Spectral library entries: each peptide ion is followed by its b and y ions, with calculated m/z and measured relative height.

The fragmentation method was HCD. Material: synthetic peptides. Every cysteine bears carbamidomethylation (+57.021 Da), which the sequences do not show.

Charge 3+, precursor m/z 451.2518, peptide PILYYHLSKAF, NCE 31
166.086	999	y1
211.144	749	b2
237.123	360	y2
324.228	370	b3
351.700	470	y6 2+
365.218	170	y3
394.211	150	b6 2+
433.232	450	y7 2+
452.250	420	y4
487.292	240	b4
494.269	20	b8 2+
514.764	370	y8 2+
558.316	30	b9 2+
565.334	420	y5
571.306	769	y9 2+
627.848	230	y10 2+
650.355	120	b5
702.393	380	y6
787.414	60	b6
865.457	280	y7
900.498	20	b7
1028.520	190	y8
1141.604	40	y9

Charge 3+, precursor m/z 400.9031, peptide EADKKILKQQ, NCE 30
147.076	740	y1
201.087	82	b2
258.661	47	y4 2+
275.135	376	y2
315.203	47	y5 2+
379.250	71	y6 2+
403.230	740	y3
443.298	329	y7 2+
444.209	35	b4
463.787	47	b8 2+
500.811	235	y8 2+
516.314	999	y4
527.816	259	b9 2+
572.304	59	b5
629.398	212	y5
757.493	118	y6

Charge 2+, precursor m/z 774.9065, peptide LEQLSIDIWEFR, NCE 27
175.119	60	y1
243.134	280	b2
322.187	170	y2
371.193	739	b3
451.230	160	y3
484.277	140	b4
571.309	80	b5
637.309	360	y4
653.843	70	y10 2+
684.393	20	b6
750.393	220	y5
799.420	40	b7
865.420	589	y6
912.504	20	b8
978.504	360	y7
1065.536	999	y8
1178.620	440	y9
1306.679	160	y10
1435.722	10	y11

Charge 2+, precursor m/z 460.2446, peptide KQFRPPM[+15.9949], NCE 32
257.161	70	b2
263.106	70	y2
329.195	20	b5 2+
360.159	250	y3
377.722	20	b6 2+
396.197	20	y6 2+
404.229	30	b3
516.260	120	y4
560.330	60	b4
663.328	999	y5
791.387	849	y6

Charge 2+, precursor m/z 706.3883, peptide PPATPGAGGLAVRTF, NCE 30
166.086	40	y1
195.113	90	b2
266.150	210	b3
267.134	30	y2
367.198	659	b4
423.235	40	y3
521.272	10	b6
522.303	20	y4
523.293	410	y11 2+
573.325	120	b13 2+
573.817	210	y12 2+
592.309	20	b7
593.341	50	y5
623.849	70	b14 2+
657.862	490	y14 2+
763.446	30	y7
819.436	20	b10
820.468	130	y8
890.473	30	b11
891.505	50	y9
948.526	90	y10
989.541	20	b12
1045.579	999	y11
1146.627	130	y12
1217.664	140	y13
1314.716	140	y14

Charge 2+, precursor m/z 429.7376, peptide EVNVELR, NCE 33
175.119	440	y1
229.118	90	b2
288.203	619	y2
343.161	70	b3
417.246	709	y3
516.314	370	y4
630.357	999	y5
729.425	30	y6

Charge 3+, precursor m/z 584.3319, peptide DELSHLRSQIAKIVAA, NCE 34
161.092	510	y2
245.077	999	b2
260.160	85	y3
358.161	170	b3
426.222	64	b7 2+
445.193	64	b4
528.830	128	y10 2+
533.767	234	b9 2+
572.377	42	y6
582.252	64	b5
585.372	191	y11 2+
590.309	213	b10 2+
625.828	340	b11 2+
653.901	255	y12 2+
689.875	510	b12 2+
695.336	42	b6
697.417	446	y13 2+
746.418	340	b13 2+
753.959	234	y14 2+
795.952	170	b14 2+
831.470	21	b15 2+
1179.612	42	b10
1250.649	64	b11

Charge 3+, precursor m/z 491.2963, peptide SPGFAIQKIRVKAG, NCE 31
147.076	39	y2
185.092	169	b2
242.114	91	b3
275.171	26	y3
386.264	26	y7 2+
389.182	26	b4
450.293	65	y8 2+
460.219	13	b5
506.835	130	y9 2+
530.341	39	y5
542.353	337	y10 2+
615.888	234	y11 2+
643.425	52	y6
644.398	999	y12 2+
663.406	26	b12 2+
692.925	117	y13 2+
771.520	65	y7
899.578	52	y8

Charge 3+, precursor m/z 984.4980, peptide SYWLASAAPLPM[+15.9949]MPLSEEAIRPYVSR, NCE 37
175.119	486	y1
251.103	405	b2
262.151	108	y2
361.219	54	y3
437.182	999	b3
481.283	81	y8 2+
545.804	81	y9 2+
550.266	243	b4
610.325	54	y10 2+
621.336	783	y5
653.841	54	y11 2+
708.335	54	b6
710.383	54	y12 2+
758.910	540	y13 2+
777.437	27	y6
779.372	81	b7
824.430	297	y14 2+
850.409	108	b8
946.474	351	y16 2+
947.462	216	b9
961.558	135	y8
1051.542	675	y18 2+
1087.061	189	y19 2+
1090.600	459	y9
1122.579	81	y20 2+
1201.614	108	y22 2+
1219.643	27	y10
1306.675	27	y11
1419.759	27	y12
1516.812	189	y13

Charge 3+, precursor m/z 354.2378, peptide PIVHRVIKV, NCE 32
118.086	490	y1
211.144	370	b2
246.181	250	y2
302.190	340	b5 2+
310.213	40	b3
351.724	190	b6 2+
359.265	40	y3
376.250	539	y6 2+
408.266	70	b7 2+
425.785	240	y7 2+
482.327	100	y8 2+
603.373	100	b5
614.435	230	y5
702.441	90	b6
751.494	999	y6
815.525	50	b7
850.562	150	y7